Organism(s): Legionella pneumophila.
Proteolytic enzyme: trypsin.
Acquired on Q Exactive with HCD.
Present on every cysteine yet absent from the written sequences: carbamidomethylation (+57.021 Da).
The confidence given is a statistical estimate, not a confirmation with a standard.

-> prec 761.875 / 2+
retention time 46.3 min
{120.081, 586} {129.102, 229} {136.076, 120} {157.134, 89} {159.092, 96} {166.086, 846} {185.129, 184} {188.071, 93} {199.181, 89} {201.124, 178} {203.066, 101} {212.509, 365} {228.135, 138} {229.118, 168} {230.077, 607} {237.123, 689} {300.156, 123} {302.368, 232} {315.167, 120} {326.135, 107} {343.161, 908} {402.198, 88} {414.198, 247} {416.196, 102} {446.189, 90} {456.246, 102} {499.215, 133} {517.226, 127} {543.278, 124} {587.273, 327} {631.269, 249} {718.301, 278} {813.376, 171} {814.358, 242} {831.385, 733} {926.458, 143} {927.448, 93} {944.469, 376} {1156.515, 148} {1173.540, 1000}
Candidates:
#1 DSDKANSLINDLAF [99%]
PTMs: none | Molecular formula: C65H103N17O25 | Calculated monoisotopic mass: 1521.7311 Da | Intensity explained: 87% | Backbone bonds with an ion: 10 of 13 | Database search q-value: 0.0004 | Specificity: one end was not made by the enzyme | Order not shown by the fragments: D1-S2, D3-K4, N10-D11
Fragment matches:
{120.081, 586} [Imm-F] {129.102, 229} [n/a] {136.076, 120} [n/a] {157.134, 89} [int(LA-CO)] {159.092, 96} [n/a] {166.086, 846} [y1] {185.129, 184} [int(LA)] {188.071, 93} [n/a] {199.181, 89} [n/a] {201.124, 178} [int(SL)] {203.066, 101} [b2] {212.509, 365} [n/a] {228.135, 138} [int(IN)] {229.118, 168} [int(DL)] {230.077, 607} [int(ND)] {237.123, 689} [y2] {300.156, 123} [int(DLA)] {302.368, 232} [n/a] {315.167, 120} [int(DKA)] {326.135, 107} [n/a] {343.161, 908} [int(IND)] {402.198, 88} [int(SDKA)] {414.198, 247} [int(NDLA)] {416.196, 102} [b8²⁺] {446.189, 90} [b4] {456.246, 102} [int(LIND)] {499.215, 133} [b5-H2O] {517.226, 127} [b5] {543.278, 124} [n/a] {587.273, 327} [b11²⁺] {631.269, 249} [b6] {718.301, 278} [b7] {813.376, 171} [b8-H2O] {814.358, 242} [b8-NH3] {831.385, 733} [b8] {926.458, 143} [b9-H2O] {927.448, 93} [b9-NH3] {944.469, 376} [b9] {1156.515, 148} [b11-NH3] {1173.540, 1000} [b11]